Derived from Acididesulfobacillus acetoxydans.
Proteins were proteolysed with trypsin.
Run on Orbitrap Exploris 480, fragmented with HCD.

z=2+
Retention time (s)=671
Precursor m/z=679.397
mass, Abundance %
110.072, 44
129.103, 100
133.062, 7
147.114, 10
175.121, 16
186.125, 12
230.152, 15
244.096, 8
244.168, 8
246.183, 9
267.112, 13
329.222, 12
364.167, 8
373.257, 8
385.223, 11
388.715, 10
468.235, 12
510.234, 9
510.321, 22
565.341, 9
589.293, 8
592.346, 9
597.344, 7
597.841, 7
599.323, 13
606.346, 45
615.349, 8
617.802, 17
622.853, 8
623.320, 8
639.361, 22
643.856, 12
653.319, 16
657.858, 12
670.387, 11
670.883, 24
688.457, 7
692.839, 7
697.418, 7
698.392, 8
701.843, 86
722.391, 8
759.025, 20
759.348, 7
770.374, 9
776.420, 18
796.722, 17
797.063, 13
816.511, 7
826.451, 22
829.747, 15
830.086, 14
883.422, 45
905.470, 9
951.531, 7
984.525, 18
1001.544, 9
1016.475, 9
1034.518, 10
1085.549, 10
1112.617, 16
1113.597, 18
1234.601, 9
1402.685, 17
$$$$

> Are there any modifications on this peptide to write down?
No, none.

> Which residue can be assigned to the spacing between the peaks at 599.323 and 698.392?
The interval measures 99.069 and matches valine (V), residue mass 99.068.

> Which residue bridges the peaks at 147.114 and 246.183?
Gap: 99.069 | Match: valine (V) | Residue mass: 99.068

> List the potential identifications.
RIDVDVQTGKVK, 0.99

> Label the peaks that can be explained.
147.114,y1
246.183,y2
385.223,b3
599.323,b5
698.392,b6
826.451,b7
984.525,b9
1112.617,b10
606.346,b11^2+
129.103,y1-H2O
592.346,y11-H2O^2+
597.344,b11-H2O^2+
597.841,b11-NH3^2+
670.387,precursor-H2O^2+
670.883,precursor-NH3^2+
Apparently also in the isolation window: TKVLKDHEPEHPAAEEEHEHVVR, charge 4, m/z 679.85; its peaks: y1 175.121, b2 230.152, b3 329.222, y3 373.257, y4 510.321, y5 639.361, y6 776.420, y7 905.470, b8 951.531, y8 1034.518, y10 1234.601, y12 1402.685